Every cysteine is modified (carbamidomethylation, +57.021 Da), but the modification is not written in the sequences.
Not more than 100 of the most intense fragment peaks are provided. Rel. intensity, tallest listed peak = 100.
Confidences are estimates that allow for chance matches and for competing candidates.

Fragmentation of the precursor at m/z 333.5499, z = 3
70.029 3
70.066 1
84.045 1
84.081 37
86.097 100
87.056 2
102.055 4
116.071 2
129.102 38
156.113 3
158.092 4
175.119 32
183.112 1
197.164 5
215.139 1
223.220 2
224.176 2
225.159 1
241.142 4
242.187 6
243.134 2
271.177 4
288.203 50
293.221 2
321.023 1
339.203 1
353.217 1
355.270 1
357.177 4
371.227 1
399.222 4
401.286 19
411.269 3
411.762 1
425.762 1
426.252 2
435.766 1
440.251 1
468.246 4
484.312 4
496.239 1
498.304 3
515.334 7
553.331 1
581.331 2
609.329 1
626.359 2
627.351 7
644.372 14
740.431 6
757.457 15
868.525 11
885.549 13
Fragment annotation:
* 86.097 = imm(L/I)
* 288.203 = y2
* 84.081 = imm(K-NH3)
* 175.119 = y1
* 401.286 = y3
* 757.457 = y6
* 644.372 = y5
* 885.549 = y7
* 868.525 = y7-NH3
* 627.351 = y5-NH3
* 515.334 = y4
* 740.431 = y6-NH3
* 242.187 = b2
* 271.177 = y2-NH3
* 484.312 = b4
* 158.092 = y1-NH3
* 102.055 = imm(E)
* 357.177 = internal LEN
* 498.304 = y4-NH3
* 581.331 = b5-NH3
* 626.359 = y5-H2O
* 224.176 = b2-H2O
* 243.134 = internal LE
* 87.056 = imm(N)
* 355.270 = b3
* 215.139 = internal LE-CO
* 353.217 = internal KLE-H2O
* 225.159 = b2-NH3
* 371.227 = internal KLE
* 84.045 = imm(E-H2O)
Sequence: IKLENLLR, 99%
Elemental formula: C45H83N13O12
Calculated mass: 997.6284 Da
Error: -0.5 ppm
Cleavages seen: 7 of 7
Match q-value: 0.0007
Source protein: Nucleolar protein 58 (BJF96_g482, A0A2J8EIN3)
Residues: 400-407

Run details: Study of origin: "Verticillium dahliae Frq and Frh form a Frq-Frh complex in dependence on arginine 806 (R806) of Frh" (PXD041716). Derived from Verticillium dahliae JR2. Sample details: strain: JR2; material: mycelium; medium: simulated xylem medium; time: 2 days; extract: GFP pull-down eluate. Digest: trypsin. Acquisition was done on Q Exactive HF. Processing: isotope clusters collapsed and converted to charge 1; other peaks left as measured.